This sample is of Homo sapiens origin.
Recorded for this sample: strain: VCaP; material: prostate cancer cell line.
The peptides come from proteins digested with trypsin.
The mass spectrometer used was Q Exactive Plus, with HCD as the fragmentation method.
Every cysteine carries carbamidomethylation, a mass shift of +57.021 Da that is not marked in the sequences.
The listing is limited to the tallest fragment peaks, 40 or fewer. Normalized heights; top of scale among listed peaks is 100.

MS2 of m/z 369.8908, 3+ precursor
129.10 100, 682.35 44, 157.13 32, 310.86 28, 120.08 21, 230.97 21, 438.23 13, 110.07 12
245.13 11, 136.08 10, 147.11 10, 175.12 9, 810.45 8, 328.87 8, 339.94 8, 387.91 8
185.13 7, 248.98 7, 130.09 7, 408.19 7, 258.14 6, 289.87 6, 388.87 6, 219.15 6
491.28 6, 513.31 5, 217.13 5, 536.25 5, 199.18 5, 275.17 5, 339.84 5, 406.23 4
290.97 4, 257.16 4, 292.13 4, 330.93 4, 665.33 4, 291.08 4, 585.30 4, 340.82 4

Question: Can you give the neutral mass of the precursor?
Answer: M = (m/z − 1.00728) × 3 = 1106.651 Da.

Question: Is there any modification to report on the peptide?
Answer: None to report.

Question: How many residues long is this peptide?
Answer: Length: 9 residues.

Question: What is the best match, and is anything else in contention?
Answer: LAIKPFYQK 0.99

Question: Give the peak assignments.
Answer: 129.10 [y1-H2O] | 682.35 [y5] | 157.13 [a2] | 120.08 [Imm-F] | 438.23 [y3] | 136.08 [Imm-Y] | 147.11 [y1] | 810.45 [y6] | 185.13 [b2] | 130.09 [y1-NH3] | 408.19 [int PFY] | 258.14 [y2-NH3] | 536.25 [int PFYQ] | 275.17 [y2] | 257.16 [y2-H2O] | 665.33 [y5-NH3] | 585.30 [y4]

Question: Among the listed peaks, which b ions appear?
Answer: b2.

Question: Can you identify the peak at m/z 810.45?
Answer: m/z 810.45 is labelled y6, which refers to the last 6 residues (KPFYQK), charge 1+.

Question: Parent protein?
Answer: PHD and RING finger domain-containing protein 1 (PHRF1, Q9P1Y6), residues 1576 to 1584.